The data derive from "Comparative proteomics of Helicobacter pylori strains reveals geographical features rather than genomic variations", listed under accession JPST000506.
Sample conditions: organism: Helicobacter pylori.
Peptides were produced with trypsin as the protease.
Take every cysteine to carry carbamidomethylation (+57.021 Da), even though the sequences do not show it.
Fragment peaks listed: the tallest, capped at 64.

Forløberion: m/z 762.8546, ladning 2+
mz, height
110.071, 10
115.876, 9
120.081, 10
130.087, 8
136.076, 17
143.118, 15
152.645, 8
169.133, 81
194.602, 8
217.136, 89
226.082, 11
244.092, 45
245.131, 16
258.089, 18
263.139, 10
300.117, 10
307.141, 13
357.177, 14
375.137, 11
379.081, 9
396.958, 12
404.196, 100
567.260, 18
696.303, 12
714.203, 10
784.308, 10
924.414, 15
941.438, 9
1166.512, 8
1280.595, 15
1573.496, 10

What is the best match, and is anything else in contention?
IMNEIEVEYPCK
Confidence: very high, 99%

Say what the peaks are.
{"307.141": "y2", "404.196": "y3", "567.260": "y4", "696.303": "y5", "924.414": "y7", "245.131": "b2", "130.087": "y1-NH3", "217.136": "a2", "226.082": "internal-NE-H2O", "244.092": "internal-NE", "258.089": "internal-PC", "357.177": "internal-NEI", "136.076": "Imm-Y"}